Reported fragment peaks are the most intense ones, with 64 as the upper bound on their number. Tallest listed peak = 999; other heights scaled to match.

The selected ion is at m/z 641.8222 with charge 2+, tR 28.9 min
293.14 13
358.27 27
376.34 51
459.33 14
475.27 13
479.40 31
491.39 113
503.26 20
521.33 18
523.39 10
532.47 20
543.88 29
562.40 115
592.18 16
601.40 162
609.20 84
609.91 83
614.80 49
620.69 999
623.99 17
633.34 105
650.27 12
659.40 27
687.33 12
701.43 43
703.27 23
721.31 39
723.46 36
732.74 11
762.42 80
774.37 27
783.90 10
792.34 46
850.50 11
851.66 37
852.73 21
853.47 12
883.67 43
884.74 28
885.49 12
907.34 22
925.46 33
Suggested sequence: EDLYEAADK[+229.1629]
Confidence in the match: 0.99
Modifications: a TMT 6/10/11-plex tag on K9
Theoretical neutral mass: 1281.6292 Da
Error: +0.5 ppm
Matched intensity: 27%
Bond coverage: 6 of 8
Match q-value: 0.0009
From protein: Prostaglandin E synthase 2 (PTGES2, Q9H7Z7)
Location: 305-313
Organism: Homo sapiens
Measured neutral mass: 1281.630 Da
Order taken from the database: E1-L3
Matched peaks:
| m/z | ion |
|---|---|
| 376.34 | y1 |
| 491.39 | y2 |
| 562.40 | y3 |
| 633.34 | y4 |
| 762.42 | y5 |
| 925.46 | y6 |
| 650.27 | b5 |
| 721.31 | b6 |
| 792.34 | b7 |
| 907.34 | b8 |
| 503.26 | b4-H2O |
| 703.27 | b6-H2O |
| 774.37 | b7-H2O |

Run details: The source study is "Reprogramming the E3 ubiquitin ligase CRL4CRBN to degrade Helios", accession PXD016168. The biological material was derived from Homo sapiens. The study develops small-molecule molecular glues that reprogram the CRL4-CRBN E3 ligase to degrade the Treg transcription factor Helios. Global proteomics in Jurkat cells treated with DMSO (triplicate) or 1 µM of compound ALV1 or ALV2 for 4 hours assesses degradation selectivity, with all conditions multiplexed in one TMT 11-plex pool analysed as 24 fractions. Enzymatic digestion was performed using trypsin. Instrument: Orbitrap Fusion Lumos, CID. Low-resolution MS/MS; allow 0.5 m/z on fragment masses.